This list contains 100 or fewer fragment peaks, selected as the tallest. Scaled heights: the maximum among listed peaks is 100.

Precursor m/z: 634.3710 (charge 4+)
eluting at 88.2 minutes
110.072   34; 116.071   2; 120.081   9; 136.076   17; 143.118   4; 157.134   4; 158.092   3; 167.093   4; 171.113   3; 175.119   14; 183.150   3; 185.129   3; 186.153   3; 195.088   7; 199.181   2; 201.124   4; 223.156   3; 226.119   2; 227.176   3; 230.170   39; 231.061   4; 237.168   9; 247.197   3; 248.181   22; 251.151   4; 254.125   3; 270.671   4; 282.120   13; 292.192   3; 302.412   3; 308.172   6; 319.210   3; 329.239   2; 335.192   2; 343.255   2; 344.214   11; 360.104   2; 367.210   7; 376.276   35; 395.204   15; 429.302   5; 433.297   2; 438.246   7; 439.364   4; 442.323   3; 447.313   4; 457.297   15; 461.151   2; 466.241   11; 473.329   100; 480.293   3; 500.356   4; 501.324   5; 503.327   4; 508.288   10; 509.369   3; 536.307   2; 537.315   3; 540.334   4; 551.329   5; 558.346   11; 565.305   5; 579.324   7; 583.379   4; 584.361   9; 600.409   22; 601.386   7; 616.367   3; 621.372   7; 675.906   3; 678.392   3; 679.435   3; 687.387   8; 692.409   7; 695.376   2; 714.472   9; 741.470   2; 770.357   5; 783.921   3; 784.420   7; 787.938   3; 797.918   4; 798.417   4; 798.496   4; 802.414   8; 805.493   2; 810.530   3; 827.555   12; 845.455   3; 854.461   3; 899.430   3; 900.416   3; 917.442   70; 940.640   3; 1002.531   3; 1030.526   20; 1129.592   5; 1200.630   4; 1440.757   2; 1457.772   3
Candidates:
#1 (+229.16)-NLTEDDLVAISGHILLQPK(+229.16): 99%
Modifications: a TMT 6/10/11-plex tag on the N-terminus and a TMT 6/10/11-plex tag on K19 | Monoisotopic mass: 2533.4521 Da | Error: +1.1 ppm | Backbone bonds with an ion: 16 of 18 | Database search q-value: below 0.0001 | Source protein: Photosystem II extrinsic protein V (psbV, Q31LM9) | Residues: 136-154 | Neutral mass: 2533.455 Da
Ions assigned: 473.329 = y2, 917.442 = b6, 230.170 = whole tag, 376.276 = y1, 110.072 = H immonium, 1030.526 = b7, 395.204 = internal-ISGH, 457.297 = b2, 282.120 = internal-SGH, 827.555 = y5, 558.346 = b3, 344.214 = b1, 237.168 = y2²⁺, 714.472 = y4, 584.361 = y3-NH3, 802.414 = b5, 687.387 = b4, 195.088 = internal-GH, 601.386 = y3, 308.172 = internal-GHI, 429.302 = a2, 1129.592 = b8, 201.124 = internal-IS, 798.417 = b13²⁺ isotope, 1200.630 = b9, 583.379 = y3-H2O, 167.093 = internal-GH-CO, 797.918 = b13²⁺, 143.118 = internal-VA-CO, 157.134 = internal-AI-CO, 540.334 = b3-H2O, 231.061 = internal-DD, 251.151 = internal-HI, 171.113 = internal-VA, 845.455 = b14-H2O²⁺, 940.640 = y6, 223.156 = internal-HI-CO, 900.416 = b6-NH3, 185.129 = internal-AI, 1457.772 = b12, 227.176 = internal-IL, 854.461 = b14²⁺, 810.530 = y5-NH3, 899.430 = b6-H2O, 1002.531 = a7, 461.151 = internal-TEDD, 199.181 = internal-IL-CO, 360.104 = internal-EDD, 226.119 = internal-QP

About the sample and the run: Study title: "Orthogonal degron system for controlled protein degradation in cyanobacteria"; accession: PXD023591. Sample species: Synechococcus elongatus PCC 7942 = FACHB-805. Conditions of this sample: strain: PCC 7942; method: TMT labelling, nanoLC-MS/MS Q Exactive HF-X, HCD DDA; mixed conditions: uninduced, 2 h induced, 4 h induced degron system (3 replicates each). enzyme=trypsin.